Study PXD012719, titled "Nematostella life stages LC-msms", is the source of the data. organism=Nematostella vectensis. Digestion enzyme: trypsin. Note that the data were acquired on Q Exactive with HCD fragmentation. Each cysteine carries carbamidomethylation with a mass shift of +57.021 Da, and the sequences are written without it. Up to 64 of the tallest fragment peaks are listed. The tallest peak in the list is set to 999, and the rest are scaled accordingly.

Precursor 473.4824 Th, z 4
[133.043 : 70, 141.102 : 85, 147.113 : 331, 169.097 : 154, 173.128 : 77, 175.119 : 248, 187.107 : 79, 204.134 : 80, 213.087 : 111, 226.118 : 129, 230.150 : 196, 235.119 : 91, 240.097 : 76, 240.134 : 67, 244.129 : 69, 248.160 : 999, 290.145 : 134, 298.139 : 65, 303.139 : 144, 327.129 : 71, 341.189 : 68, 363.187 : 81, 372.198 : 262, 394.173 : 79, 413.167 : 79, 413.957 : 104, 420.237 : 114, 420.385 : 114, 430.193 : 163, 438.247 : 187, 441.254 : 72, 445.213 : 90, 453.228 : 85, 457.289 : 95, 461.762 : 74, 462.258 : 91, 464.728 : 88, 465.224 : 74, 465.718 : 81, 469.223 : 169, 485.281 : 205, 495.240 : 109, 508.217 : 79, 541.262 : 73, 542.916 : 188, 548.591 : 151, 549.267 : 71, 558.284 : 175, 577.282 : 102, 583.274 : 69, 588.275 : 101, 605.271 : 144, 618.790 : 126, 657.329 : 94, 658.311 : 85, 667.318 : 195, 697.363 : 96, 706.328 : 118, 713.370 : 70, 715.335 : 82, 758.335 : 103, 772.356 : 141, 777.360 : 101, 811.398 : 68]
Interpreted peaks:
- y1, 147.113
- y2, 248.160
- y3, 363.187
- y4, 462.258
- y5, 577.282
- y6, 706.328
- y7, 777.360
- y8 2+, 453.228
- y10 2+, 583.274
- y11 2+, 618.790
- y12 2+, 667.318
- y12 3+, 445.213
- y16 3+, 588.275
- b4, 430.193
- b5, 558.284
- b13 2+, 715.335
- b15 3+, 548.591
- y2-H2O, 230.150
- y12-H2O 2+, 658.311
- b2-NH3, 169.097
- b3-NH3, 298.139
- b4-NH3, 413.167
- b5-NH3, 541.262
- b10-NH3 2+, 549.267
- p-NH3 4+, 469.223
- internal DK, 244.129
Peptide matches:
  KGEDKPAMEKAEDVDTK	0.99
Modifications: none
Formula: C78H131N21O31S
Calculated mass: 1889.9041 Da
Mass error: -1.9 ppm
Intensity explained: 49%
Backbone bonds with an ion: 13 of 16
Taxon: Nematostella vectensis
Stretches of unproven order: G2-D4, M8-E9